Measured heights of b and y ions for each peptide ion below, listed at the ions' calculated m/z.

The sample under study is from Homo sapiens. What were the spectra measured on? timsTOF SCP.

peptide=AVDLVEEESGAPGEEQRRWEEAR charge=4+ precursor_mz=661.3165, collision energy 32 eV
    286.140,923 b3
    399.224,651 b4
    498.292,443 b5
    565.794,885 y8^2+
    627.335,354 b6
    630.316,139 y9^2+
    835.903,999 y14^2+
    879.419,854 y15^2+
    1029.474,424 b10

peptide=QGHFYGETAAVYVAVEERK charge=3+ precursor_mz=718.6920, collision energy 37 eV
    323.146,716 b3
    410.175,999 b7^2+
    415.740,584 y7^2+
    432.257,377 y3
    460.698,666 b8^2+
    470.215,465 b4
    496.217,704 b9^2+
    497.272,710 y8^2+
    531.736,766 b10^2+
    546.806,63 y9^2+
    561.299,553 y4
    581.270,377 b11^2+
    582.325,685 y10^2+
    633.278,371 b5
    660.367,352 y5
    662.801,685 b12^2+
    731.405,659 y6
    819.342,201 b7
    830.473,603 y7
    842.931,691 y15^2+
    991.427,622 b9
    993.536,302 y8
    1062.464,314 b10
    1161.532,320 b11

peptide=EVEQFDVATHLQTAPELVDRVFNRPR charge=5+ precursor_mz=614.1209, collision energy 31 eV
    358.161,768 b3
    428.273,530 y3
    486.219,369 b4
    530.294,945 y8^2+
    749.418,999 y12^2+
    785.381,200 b14^2+
    835.460,822 y14^2+
    899.490,830 y15^2+

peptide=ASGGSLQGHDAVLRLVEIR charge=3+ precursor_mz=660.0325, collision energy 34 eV
    288.203,602 y2
    360.151,648 b5
    417.246,417 y3
    473.235,443 b6
    534.848,278 y9^2+
    592.362,542 y10^2+
    601.294,470 b7
    660.891,245 y11^2+
    689.402,827 y12^2+
    753.431,966 y13^2+
    809.973,761 y14^2+
    853.489,999 y15^2+
    910.401,311 b10
    910.510,437 y17^2+

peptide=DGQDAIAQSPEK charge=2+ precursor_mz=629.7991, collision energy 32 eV
    276.155,613 y2
    373.208,553 y3
    416.141,409 b4
    460.240,515 y4
    487.178,159 b5
    588.299,704 y5
    600.262,590 b6
    659.336,999 y6
    772.420,484 y7
    843.457,696 y8
    886.390,628 b9
    958.484,643 y9
    983.443,507 b10

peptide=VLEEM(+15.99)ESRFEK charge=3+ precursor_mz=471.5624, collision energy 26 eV
    423.224,340 y3
    495.732,659 b8^2+
    536.242,654 y8^2+
    569.266,592 b9^2+
    579.325,371 y4
    600.764,999 y9^2+
    657.306,305 y10^2+
    666.357,455 y5
    795.400,380 y6
    1071.478,376 y8

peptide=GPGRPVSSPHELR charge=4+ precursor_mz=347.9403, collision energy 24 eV
    288.203,328 y2
    326.182,506 y5^2+
    368.204,342 b4
    413.214,976 y7^2+
    417.246,999 y3
    554.305,502 y4
    617.836,478 y11^2+
    651.357,366 y5
    738.389,249 y6
    825.421,220 y7
    924.490,113 y8

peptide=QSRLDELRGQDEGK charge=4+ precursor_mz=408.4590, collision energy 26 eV
    204.134,346 y2
    333.177,301 y3
    395.196,522 y7^2+
    448.204,311 y4
    451.738,999 y8^2+
    485.283,417 b4
    516.259,532 y9^2+
    528.283,527 b9^2+
    573.773,627 y10^2+
    592.313,828 b10^2+
    600.310,321 b5
    633.284,381 y6
    729.353,301 b6
    789.385,341 y7
    842.437,377 b7
    902.469,407 y8

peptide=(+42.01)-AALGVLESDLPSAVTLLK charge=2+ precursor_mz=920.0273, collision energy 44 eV
    260.197,55 y2
    298.176,359 b3
    355.198,999 b4
    373.281,41 y3
    454.266,618 b5
    474.329,139 y4
    567.350,210 b6
    573.397,87 y5
    644.434,28 y6
    696.393,158 b7
    731.466,46 y7
    783.425,47 b8
    828.519,236 y8
    898.452,30 b9
    941.603,78 y9
    1011.536,42 b10
    1056.630,104 y10
    1143.662,76 y11
    1272.705,40 y12
    1385.789,49 y13
    1541.879,27 y15

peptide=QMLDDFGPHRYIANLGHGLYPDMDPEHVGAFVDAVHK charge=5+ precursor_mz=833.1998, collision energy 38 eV
    284.172,816 y2
    373.190,915 b3
    454.277,625 y4
    488.217,473 b4
    603.244,503 b5
    703.365,999 y13^2+
    826.398,572 y15^2+
    886.478,679 y8
    932.438,938 y17^2+
    943.500,473 y9
    1013.970,640 y18^2+
    1042.568,511 y10

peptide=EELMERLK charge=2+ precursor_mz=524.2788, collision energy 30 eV
    259.092,483 b2
    372.177,999 b3
    416.298,628 y3
    503.217,715 b4
    545.341,741 y4
    676.381,780 y5
    788.361,331 b6
    789.465,576 y6
    901.445,642 b7
    918.508,357 y7